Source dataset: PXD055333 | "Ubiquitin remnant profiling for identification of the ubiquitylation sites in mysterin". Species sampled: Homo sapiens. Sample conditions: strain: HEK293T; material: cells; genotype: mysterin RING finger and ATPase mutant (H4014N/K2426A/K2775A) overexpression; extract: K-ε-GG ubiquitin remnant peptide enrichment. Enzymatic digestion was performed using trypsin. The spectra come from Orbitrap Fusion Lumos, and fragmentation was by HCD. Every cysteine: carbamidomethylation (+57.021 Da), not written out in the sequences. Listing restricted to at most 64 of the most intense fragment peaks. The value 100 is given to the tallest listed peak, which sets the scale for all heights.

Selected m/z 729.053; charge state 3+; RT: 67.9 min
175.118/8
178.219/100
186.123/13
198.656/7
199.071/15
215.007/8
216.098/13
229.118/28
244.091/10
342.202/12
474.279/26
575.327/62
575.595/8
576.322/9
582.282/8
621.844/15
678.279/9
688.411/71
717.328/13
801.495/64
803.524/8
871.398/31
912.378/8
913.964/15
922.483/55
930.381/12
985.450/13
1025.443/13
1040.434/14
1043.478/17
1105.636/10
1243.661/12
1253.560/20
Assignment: IDLPAENSNSETIIITGK(gg)R [90%]
Modified residues: a diglycine remnant of ubiquitin on K18
Chemical formula: C92H157N27O34
Intensity explained: 53%
Bond coverage: 7 of 18
From protein: Vigilin (HDLBP, Q00341)
Residues: 615-633
Order not fixed by the main ion series: I1-D2, P4-I13, G17-K18
Identified fragments: 175.118 is y1 | 216.098 is int(EN-CO) | 229.118 is b2 | 244.091 is int(EN) | 342.202 is b3 | 474.279 is y3 | 575.327 is y4 | 688.411 is y5 | 801.495 is y6 | 913.964 is y16-NH3++ | 922.483 is y16++ | 1253.560 is b12-H2O